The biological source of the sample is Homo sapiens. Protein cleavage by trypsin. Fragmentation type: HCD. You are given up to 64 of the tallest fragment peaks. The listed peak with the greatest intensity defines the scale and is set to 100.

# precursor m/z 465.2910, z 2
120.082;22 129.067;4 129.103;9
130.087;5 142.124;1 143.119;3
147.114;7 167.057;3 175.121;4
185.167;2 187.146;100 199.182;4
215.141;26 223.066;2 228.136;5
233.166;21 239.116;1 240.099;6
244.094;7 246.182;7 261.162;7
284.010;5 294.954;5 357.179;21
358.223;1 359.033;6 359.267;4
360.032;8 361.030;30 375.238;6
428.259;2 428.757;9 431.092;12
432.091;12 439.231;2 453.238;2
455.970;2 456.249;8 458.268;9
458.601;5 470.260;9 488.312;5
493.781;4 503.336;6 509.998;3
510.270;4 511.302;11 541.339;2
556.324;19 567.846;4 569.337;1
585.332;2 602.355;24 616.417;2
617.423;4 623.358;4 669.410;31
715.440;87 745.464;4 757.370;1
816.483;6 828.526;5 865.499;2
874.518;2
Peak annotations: 187.15 -> a2, 715.44 -> y6, 215.14 -> b2, 602.36 -> y5, 357.18 -> internal-INE, 129.10 -> y1-H2O, 456.25 -> internal-NELV, 246.18 -> y2, 244.09 -> internal-NE, 147.11 -> y1, 828.53 -> y7, 130.09 -> y1-NH3, 488.31 -> y4, 228.14 -> internal-IN, 359.27 -> y3, 585.33 -> y5-NH3, 358.22 -> y6++
Best match: TLINELVK
Estimated confidence: high, 90%
Runners-up: nothing close
Mods: none
Calculated mass: 928.5593 Da
Mass error: +8.7 ppm
Explained intensity: 51%
Measured neutral mass: 928.567 Da
Order taken from the database: none